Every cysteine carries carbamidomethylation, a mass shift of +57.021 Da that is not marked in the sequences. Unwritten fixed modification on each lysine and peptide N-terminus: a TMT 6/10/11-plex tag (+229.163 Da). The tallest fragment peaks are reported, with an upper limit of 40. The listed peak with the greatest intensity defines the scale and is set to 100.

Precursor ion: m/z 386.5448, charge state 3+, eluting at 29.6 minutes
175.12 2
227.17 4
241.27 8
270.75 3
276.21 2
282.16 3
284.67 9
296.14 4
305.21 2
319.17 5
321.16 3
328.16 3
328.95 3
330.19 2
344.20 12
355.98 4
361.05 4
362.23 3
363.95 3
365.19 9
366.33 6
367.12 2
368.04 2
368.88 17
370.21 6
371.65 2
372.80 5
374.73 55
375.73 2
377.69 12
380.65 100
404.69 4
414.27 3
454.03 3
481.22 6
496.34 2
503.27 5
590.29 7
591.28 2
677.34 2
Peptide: NHSSTVQR
ID confidence: 95%
Close rivals: n/a
Modifications: only the fixed ones
Molecular formula: C44[13C]4H81N16[15N]O16
Calculated monoisotopic mass: 1156.6152 Da
Explained intensity: 45%
Backbone bonds with an ion: 5 of 7
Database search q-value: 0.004
Source protein: Inositol 1,4,5-trisphosphate-gated calcium channel ITPR2 (Itpr2, P29995)
Residues: 1566-1573
Species: Rattus norvegicus
Order taken from the database: T5-Q7
Annotated peaks: [(175.12, "y1"), (284.67, "b3++"), (328.16, "b4++"), (344.20, "b1"), (380.65, "parent-H2O+++"), (481.22, "b2"), (503.27, "y4"), (590.29, "y5"), (591.28, "y5 isotope"), (677.34, "y6")]

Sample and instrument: The sample was taken from Rattus norvegicus. Proteins were cut into peptides with trypsin. Peptides were fragmented with CID and the spectra were recorded on Orbitrap Fusion Lumos. Low-resolution MS/MS; allow 0.5 m/z on fragment masses.